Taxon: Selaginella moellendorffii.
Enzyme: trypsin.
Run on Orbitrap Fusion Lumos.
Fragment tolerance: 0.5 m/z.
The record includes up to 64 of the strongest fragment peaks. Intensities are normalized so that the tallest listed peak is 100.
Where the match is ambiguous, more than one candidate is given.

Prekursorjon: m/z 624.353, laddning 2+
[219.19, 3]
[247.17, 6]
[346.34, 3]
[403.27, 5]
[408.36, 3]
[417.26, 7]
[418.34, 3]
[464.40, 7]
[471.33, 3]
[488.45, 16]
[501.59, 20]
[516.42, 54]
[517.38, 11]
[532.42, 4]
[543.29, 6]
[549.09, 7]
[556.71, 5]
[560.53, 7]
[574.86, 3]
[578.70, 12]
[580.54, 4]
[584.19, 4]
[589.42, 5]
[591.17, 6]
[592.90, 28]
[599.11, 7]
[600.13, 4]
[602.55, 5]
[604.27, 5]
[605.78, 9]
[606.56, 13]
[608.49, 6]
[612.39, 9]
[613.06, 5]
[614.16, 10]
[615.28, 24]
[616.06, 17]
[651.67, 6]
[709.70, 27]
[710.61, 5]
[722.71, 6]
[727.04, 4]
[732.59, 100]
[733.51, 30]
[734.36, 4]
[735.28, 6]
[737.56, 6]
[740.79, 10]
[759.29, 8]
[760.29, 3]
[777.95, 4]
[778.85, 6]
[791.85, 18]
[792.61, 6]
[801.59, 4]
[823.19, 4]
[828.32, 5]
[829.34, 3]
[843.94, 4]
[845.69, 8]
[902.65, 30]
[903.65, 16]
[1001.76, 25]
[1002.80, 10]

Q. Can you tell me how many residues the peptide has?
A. It has 13 residues.

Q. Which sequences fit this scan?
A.
  VFVGLPTSGGVSK - confident

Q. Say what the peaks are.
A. 346.34: b3 | 488.45: a5 | 501.59: y11 2+ | 516.42: b5 | 615.28: parent-H2O 2+ | 732.59: y8 | 733.51: y8 isotope | 801.59: b8 | 845.69: y9 | 902.65: y10 | 903.65: y10 isotope | 1001.76: y11 | 1002.80: y11 isotope